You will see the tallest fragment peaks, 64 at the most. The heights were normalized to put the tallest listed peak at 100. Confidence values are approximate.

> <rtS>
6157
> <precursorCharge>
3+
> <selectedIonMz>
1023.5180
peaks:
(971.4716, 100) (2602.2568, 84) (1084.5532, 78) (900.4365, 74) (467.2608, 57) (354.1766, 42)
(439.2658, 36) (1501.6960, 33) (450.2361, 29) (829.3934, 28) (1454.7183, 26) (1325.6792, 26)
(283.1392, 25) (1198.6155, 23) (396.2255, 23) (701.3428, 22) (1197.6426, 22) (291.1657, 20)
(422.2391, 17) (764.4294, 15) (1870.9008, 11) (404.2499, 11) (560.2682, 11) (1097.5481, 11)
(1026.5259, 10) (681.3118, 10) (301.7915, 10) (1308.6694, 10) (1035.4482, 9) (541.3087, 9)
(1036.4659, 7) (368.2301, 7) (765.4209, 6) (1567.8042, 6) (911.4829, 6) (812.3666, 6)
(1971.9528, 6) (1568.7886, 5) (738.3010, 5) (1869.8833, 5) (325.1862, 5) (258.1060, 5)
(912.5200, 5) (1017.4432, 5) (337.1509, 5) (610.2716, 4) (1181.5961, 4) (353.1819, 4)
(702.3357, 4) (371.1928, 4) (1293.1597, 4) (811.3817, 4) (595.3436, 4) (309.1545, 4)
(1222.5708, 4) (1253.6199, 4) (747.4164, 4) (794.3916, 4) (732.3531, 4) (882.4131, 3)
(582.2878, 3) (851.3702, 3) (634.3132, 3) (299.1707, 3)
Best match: APANLPSIFN[+0.9840]ATSTDIEQLLAAQC[+57.0215]HIGSK (fairly confident)
PTMs: deamidation on N10 and carbamidomethylation on C24
Molecular formula: C133H214N36O45S
Theoretical neutral mass: 3067.5285 Da
Precursor error: +1.2 ppm
Source protein: Small ribosomal subunit protein uS2 (RPS0, A0A8S8ZKC6)
Position in protein: 2-30
Fragment matches:
m/z 258.1060: int EQ
m/z 283.1392: int PAN
m/z 291.1657: y3
m/z 299.1707: int ANL
m/z 325.1862: int NLP
m/z 337.1509: b4-NH3
m/z 353.1819: int IEQ-H2O
m/z 354.1766: b4
m/z 371.1928: int IEQ
m/z 396.2255: int PANL
m/z 404.2499: y4
m/z 439.2658: a5
m/z 450.2361: b5-NH3
m/z 467.2608: b5
m/z 541.3087: y5
m/z 560.2682: int PSIFN[+0.9840]
m/z 634.3132: b7-NH3
m/z 701.3428: y6
m/z 747.4164: b8-NH3
m/z 764.4294: b8
m/z 811.3817: y7-H2O
m/z 812.3666: y7-NH3
m/z 829.3934: y7
m/z 882.4131: y8-H2O
m/z 900.4365: y8
m/z 911.4829: b9
m/z 971.4716: y9
m/z 1026.5259: b10
m/z 1084.5532: y10
m/z 1097.5481: b11
m/z 1181.5961: b12-NH3
m/z 1197.6426: y11
m/z 1198.6155: b12
m/z 1308.6694: y12-NH3
m/z 1325.6792: y12
m/z 1454.7183: y13
m/z 1501.6960: b15
m/z 1567.8042: y14
m/z 1870.9008: y17
m/z 1971.9528: y18
m/z 2602.2568: y24

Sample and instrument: The sample comes from Sordaria macrospora. Sample conditions: strain: R19027 (wild type); genotype: wild type; genome: PRJNA391581; material: mycelium; time: 7 days; medium: BMM liquid medium; method: trypsin digestion, pH 8. Digested with trypsin.